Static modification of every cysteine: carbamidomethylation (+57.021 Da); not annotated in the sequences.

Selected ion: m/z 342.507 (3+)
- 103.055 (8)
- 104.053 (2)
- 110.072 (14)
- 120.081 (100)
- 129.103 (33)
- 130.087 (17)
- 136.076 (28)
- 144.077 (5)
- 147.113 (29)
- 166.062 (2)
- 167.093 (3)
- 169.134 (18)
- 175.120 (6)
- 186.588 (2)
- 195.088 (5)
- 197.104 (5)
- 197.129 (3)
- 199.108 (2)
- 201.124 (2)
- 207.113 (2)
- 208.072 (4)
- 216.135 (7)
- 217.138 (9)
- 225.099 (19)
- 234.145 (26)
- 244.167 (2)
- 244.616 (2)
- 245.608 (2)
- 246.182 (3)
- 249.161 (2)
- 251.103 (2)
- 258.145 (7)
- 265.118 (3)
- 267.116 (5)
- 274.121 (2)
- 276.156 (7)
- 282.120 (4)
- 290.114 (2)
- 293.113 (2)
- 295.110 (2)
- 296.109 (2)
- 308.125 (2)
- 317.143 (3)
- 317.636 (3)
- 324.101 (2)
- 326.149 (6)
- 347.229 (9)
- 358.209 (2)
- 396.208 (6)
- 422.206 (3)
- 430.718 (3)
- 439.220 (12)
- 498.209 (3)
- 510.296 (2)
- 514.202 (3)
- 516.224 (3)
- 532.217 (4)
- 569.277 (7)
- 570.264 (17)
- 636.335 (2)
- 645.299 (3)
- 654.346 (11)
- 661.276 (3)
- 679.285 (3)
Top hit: FSHGSYLSK
Est. probability: 99%
Modified residues: none | Formula: C47H68N12O14 | Monoisotopic mass: 1024.4978 Da | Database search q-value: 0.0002 | Taxon: Plasmodium falciparum | Observed mass: 1024.499 Da
Ion assignments: 110.07: imm. H, 120.08: imm. F, 129.10: y1-H2O, 130.09: y1-NH3, 136.08: imm. Y, 147.11: y1, 167.09: int HG-CO, 186.59: b3^2, 195.09: int HG, 197.10: int SH-CO, 201.12: int LS, 207.11: a2, 216.14: y2-H2O, 225.10: int SH, 234.15: y2, 251.10: int SY, 282.12: int SHG, 290.11: int GSY-H2O, 308.13: int GSY, 347.23: y3, 396.21: y7^2, 430.72: y8-H2O^2, 498.21: b5-H2O, 510.30: y4, 516.22: b5, 636.34: y6-H2O, 654.35: y6, 661.28: b6-H2O, 679.29: b6

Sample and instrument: Biological source: Plasmodium falciparum 3D7. The sample: strain: 3D7; material: gametocytes; extract: acid-extracted histones, in-gel digest. The protease used was trypsin. Which instrument? Q Exactive Plus.